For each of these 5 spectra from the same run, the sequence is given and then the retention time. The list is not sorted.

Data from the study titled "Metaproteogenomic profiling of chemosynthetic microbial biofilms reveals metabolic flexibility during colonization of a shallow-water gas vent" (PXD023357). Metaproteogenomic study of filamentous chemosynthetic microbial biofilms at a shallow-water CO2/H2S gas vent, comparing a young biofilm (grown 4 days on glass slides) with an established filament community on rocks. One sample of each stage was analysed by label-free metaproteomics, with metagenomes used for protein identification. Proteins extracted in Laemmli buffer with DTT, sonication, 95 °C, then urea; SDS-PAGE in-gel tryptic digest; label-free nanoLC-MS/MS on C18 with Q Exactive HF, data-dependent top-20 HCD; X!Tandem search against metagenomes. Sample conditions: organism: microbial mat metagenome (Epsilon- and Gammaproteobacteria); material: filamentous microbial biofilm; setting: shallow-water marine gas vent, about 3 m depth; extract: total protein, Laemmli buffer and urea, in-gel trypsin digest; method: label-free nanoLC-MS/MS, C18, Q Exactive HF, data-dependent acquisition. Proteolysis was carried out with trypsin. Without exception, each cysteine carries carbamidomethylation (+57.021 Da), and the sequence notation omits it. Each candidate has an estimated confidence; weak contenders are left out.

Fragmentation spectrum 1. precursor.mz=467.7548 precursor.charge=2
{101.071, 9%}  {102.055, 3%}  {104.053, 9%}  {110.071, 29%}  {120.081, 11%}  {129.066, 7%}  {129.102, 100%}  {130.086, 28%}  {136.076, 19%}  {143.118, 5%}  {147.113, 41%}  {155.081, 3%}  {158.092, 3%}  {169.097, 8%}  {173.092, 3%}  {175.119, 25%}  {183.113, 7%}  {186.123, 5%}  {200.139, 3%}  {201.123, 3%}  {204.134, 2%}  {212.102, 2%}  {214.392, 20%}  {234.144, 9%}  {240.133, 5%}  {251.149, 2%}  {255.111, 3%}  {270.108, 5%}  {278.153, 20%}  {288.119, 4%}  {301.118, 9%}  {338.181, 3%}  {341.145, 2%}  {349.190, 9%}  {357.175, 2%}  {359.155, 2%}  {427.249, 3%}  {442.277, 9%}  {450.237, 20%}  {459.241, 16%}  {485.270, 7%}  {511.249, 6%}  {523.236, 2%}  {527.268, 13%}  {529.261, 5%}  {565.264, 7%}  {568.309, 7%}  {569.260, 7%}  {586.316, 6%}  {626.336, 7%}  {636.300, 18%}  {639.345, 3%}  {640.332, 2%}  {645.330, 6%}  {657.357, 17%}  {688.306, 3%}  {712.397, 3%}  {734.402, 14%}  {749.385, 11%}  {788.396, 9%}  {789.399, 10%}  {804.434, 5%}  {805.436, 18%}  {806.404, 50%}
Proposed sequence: KGLADTAMK
Estimated probability: 0.99
Explained peaks: 104.053 [M immonium] | 129.102 [y1-18] | 130.086 [y1-17] | 147.113 [y1] | 155.081 [internal TA-18] | 169.097 [b2-17] | 173.092 [internal TA] | 186.123 [b2] | 270.108 [internal ADT-18] | 278.153 [y2] | 288.119 [internal ADT] | 349.190 [y3] | 357.175 [internal GLAD] | 359.155 [internal ADTA] | 450.237 [y4] | 459.241 [prec-17^2] | 485.270 [b5] | 565.264 [y5] | 568.309 [b6-18] | 586.316 [b6] | 636.300 [y6] | 639.345 [b7-18] | 640.332 [b7-17] | 657.357 [b7] | 749.385 [y7] | 788.396 [b8] | 789.399 [b8 M+1] | 806.404 [y8]
Elution time: 38.6 minutes

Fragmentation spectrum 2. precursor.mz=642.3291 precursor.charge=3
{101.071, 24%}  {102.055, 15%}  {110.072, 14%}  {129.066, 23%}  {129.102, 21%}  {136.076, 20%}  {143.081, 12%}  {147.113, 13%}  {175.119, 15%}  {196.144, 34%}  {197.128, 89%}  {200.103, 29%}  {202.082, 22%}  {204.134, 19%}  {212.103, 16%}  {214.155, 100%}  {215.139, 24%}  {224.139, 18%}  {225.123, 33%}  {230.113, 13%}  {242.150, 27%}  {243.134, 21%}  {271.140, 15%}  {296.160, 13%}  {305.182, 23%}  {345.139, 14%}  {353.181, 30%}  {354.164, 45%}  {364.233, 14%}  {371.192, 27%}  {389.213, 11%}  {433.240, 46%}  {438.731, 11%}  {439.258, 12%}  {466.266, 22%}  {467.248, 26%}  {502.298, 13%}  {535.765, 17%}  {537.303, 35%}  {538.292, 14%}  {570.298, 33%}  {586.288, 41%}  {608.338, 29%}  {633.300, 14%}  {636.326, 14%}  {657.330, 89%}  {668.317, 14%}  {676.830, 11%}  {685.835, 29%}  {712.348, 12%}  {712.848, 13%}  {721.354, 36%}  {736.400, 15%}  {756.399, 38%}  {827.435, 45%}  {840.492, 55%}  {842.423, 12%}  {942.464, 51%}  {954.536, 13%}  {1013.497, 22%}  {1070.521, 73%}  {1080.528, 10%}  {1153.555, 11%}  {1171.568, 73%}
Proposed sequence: QIEIAAQTGADAVSHGATGK
Estimated probability: 0.99
Explained peaks: 101.071 [a1] | 102.055 [E immonium] | 110.072 [H immonium] | 129.066 [internal GA] | 129.102 [y1-18] | 143.081 [internal AA] | 147.113 [y1] | 200.103 [internal AQ] | 204.134 [y2] | 212.103 [internal QT-18] | 214.155 [a2] | 215.139 [internal IE-28] | 224.139 [b2-18] | 225.123 [b2-17] | 230.113 [internal QT] | 242.150 [b2] | 243.134 [internal IE] | 271.140 [internal AAQ] | 305.182 [y3] | 345.139 [internal TGAD] | 353.181 [b3-18] | 354.164 [b3-17] | 371.192 [b3] | 433.240 [y5] | 466.266 [b4-18] | 467.248 [b4-17] | 535.765 [y12^2] | 537.303 [b5-18] | 538.292 [b5-17] | 570.298 [y6] | 586.288 [y13^2] | 608.338 [b6-18] | 636.326 [prec-18^3] | 657.330 [y7] | 676.830 [y15-18^2] | 685.835 [y15^2] | 712.348 [y16-18^2] | 712.848 [y16-17^2] | 721.354 [y16^2] | 736.400 [b7-18] | 756.399 [y8] | 827.435 [y9] | 842.423 [y18^2] | 942.464 [y10] | 1013.497 [y11] | 1070.521 [y12] | 1080.528 [b11-18] | 1153.555 [y13-18] | 1171.568 [y13]
Elution time: 69.8 minutes

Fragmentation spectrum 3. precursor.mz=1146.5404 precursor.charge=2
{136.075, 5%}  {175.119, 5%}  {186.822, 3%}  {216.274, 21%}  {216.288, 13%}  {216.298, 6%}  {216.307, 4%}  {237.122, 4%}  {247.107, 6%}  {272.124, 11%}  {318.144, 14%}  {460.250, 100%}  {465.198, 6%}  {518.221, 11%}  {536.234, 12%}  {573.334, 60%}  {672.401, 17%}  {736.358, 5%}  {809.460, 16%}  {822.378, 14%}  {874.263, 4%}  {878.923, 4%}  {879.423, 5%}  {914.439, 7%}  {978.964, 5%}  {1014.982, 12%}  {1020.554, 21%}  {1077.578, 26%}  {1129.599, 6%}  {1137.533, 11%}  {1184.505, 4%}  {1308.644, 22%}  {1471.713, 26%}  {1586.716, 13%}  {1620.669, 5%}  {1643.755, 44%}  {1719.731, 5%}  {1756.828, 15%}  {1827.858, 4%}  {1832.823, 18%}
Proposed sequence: YTAEALGDYCAGPNHVLPTSR
Estimated probability: 0.99
Explained peaks: 136.075 [Y immonium] | 175.119 [y1] | 237.122 [a2] | 247.107 [b2-18] | 272.124 [internal AEA] | 318.144 [b3-18] | 460.250 [y4] | 465.198 [b4] | 518.221 [b5-18] | 536.234 [b5] | 573.334 [y5] | 672.401 [y6] | 736.358 [y13^2] | 809.460 [y7] | 822.378 [y15^2] | 878.923 [y16^2] | 879.423 [y16^2 M+1] | 914.439 [y17^2] | 978.964 [y18^2] | 1020.554 [y9] | 1077.578 [y10] | 1137.533 [prec-18^2] | 1308.644 [y12] | 1471.713 [y13] | 1620.669 [b15] | 1643.755 [y15] | 1719.731 [b16] | 1756.828 [y16] | 1827.858 [y17] | 1832.823 [b17]
Elution time: 100.5 minutes

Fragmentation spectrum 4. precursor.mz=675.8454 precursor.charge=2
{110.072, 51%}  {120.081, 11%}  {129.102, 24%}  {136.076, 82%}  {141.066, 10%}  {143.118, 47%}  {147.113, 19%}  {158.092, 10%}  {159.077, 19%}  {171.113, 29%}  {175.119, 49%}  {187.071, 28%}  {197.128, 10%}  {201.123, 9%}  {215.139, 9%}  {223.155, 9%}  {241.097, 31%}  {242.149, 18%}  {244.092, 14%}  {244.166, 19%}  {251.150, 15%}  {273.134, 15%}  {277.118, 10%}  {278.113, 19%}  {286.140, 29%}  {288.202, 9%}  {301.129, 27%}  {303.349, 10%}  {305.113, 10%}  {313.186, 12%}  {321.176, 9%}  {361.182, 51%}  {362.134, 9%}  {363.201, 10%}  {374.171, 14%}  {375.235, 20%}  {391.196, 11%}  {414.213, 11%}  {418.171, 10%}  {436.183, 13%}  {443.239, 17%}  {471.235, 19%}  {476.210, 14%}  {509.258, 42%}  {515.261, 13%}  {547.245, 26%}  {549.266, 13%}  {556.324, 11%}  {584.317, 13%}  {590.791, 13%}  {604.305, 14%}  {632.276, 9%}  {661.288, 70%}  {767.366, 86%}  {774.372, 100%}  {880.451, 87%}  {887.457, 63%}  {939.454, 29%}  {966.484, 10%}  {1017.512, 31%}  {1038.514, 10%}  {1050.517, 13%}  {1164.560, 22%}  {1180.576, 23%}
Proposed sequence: GIYHLYNDTVR
Estimated probability: 0.99
Explained peaks: 110.072 [H immonium] | 136.076 [Y immonium] | 143.118 [a2] | 158.092 [y1-17] | 171.113 [b2] | 175.119 [y1] | 375.235 [y3] | 391.196 [internal LYN] | 414.213 [internal IYH] | 443.239 [a4] | 471.235 [b4] | 509.258 [y8^2] | 556.324 [a5] | 584.317 [b5] | 590.791 [y9^2] | 604.305 [y5] | 767.366 [y6] | 880.451 [y7] | 1017.512 [y8] | 1180.576 [y9]
Further peaks fit a co-eluting peptide: GEGGYLINGEGER, 2+, precursor 675.82. Ions: 187.071 [b2] | 244.092 [b3] | 361.182 [y3] | 547.245 [y5] | 661.288 [y6] | 774.372 [y7] | 887.457 [y8] | 1050.517 [y9] | 1164.560 [y11]
Elution time: 71.4 minutes

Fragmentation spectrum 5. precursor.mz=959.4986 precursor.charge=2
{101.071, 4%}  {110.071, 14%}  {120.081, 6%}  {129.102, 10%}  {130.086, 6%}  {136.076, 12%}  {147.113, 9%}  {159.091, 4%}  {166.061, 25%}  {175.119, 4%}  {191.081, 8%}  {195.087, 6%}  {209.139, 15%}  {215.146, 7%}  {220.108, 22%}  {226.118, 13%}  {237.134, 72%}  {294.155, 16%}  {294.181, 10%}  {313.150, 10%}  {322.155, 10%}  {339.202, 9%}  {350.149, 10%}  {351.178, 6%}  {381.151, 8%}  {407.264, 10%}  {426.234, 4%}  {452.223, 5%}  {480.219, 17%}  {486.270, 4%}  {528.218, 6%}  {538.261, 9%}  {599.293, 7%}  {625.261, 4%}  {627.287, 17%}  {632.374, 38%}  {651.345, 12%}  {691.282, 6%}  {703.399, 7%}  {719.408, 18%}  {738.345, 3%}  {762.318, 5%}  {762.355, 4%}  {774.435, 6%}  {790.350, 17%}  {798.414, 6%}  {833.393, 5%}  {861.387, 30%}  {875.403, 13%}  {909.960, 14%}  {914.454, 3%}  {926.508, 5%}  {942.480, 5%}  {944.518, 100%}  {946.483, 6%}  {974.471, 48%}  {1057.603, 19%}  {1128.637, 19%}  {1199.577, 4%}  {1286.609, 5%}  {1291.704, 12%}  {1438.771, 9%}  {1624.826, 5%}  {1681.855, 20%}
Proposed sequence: VHGGEFYALPQSPQLFK
Estimated probability: 0.99
Explained peaks: 101.071 [Q immonium] | 110.071 [H immonium] | 120.081 [F immonium] | 129.102 [y1-18] | 130.086 [y1-17] | 136.076 [Y immonium] | 147.113 [y1] | 195.087 [internal HG] | 209.139 [a2] | 226.118 [internal PQ] | 237.134 [b2] | 294.155 [b3] | 294.181 [y2] | 313.150 [internal PQS] | 339.202 [internal LPQ] | 351.178 [b4] | 381.151 [internal HGGE] | 407.264 [y3] | 426.234 [internal LPQS] | 452.223 [a5] | 480.219 [b5] | 486.270 [internal PQLF] | 538.261 [internal PQSPQ] | 599.293 [a6] | 627.287 [b6] | 632.374 [y5] | 651.345 [internal PQSPQL] | 719.408 [y6] | 762.355 [a7] | 790.350 [b7] | 833.393 [a8] | 861.387 [b8] | 909.960 [y16^2] | 926.508 [y8-18] | 944.518 [y8] | 974.471 [b9] | 1057.603 [y9] | 1128.637 [y10] | 1199.577 [b11] | 1286.609 [b12] | 1291.704 [y11] | 1438.771 [y12] | 1681.855 [y15]
Elution time: 128.7 minutes